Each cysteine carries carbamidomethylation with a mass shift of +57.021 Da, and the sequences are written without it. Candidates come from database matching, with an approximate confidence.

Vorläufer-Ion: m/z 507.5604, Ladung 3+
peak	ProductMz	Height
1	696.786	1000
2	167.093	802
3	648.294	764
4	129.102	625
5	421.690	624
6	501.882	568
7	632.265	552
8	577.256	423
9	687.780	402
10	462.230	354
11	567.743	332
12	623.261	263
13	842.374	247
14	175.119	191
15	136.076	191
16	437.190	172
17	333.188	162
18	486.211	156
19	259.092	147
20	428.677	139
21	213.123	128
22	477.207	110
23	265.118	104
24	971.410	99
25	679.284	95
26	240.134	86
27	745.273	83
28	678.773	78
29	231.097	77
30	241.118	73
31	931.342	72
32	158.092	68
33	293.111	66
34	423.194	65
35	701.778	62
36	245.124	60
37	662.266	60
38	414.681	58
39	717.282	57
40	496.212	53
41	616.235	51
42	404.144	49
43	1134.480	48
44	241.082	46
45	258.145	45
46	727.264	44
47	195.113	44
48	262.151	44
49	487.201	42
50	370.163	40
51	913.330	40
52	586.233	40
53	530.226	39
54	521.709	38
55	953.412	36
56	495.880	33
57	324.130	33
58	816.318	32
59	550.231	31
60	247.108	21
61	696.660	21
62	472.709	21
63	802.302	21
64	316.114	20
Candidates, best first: none found
Precursor neutral mass: 1519.659 Da

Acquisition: Species sampled: Homo sapiens. Peptides were produced with trypsin as the protease. Measured on Q Exactive (HCD).